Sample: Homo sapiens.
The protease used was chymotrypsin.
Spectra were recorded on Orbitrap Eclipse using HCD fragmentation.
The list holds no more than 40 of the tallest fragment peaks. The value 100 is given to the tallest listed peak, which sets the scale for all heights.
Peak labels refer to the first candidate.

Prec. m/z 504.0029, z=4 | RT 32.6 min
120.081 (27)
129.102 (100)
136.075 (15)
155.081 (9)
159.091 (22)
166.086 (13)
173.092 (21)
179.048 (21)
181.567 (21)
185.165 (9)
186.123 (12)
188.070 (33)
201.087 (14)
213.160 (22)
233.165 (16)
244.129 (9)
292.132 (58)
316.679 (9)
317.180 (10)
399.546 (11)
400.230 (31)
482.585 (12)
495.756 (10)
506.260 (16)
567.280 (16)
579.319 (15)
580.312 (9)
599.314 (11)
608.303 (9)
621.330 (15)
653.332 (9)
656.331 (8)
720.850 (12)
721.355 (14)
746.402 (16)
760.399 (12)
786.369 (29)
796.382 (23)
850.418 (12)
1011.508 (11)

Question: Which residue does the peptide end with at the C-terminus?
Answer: Phenylalanine, i.e. F.

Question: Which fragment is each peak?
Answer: y1 +F 166.09, y5 579.32, y7 +GC(+57.02) 796.38, y9 +SK 1011.51, y9^2+ 506.26, y11^3+ +GK 399.55, y12^2+ +N(+0.98) 656.33, y13^2+ +E 720.85, y14^2+ +M 786.37, y15^2+ +K 850.42, y15^3+ 567.28, b2 +AE 201.09, y6-H2O 721.36, a2 173.09, immonium F 120.08

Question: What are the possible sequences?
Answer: AEIKMEN(+0.98)GKSKGC(+57.02)GTVRF 90%

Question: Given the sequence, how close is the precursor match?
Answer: The mass error is +0.3 ppm, as the calculated m/z is 504.0028.

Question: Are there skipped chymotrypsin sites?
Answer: No site was missed.

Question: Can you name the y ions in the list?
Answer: y1, y5, y7, y9, y11, y12, y13, y14 and y15.

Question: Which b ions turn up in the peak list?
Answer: b2.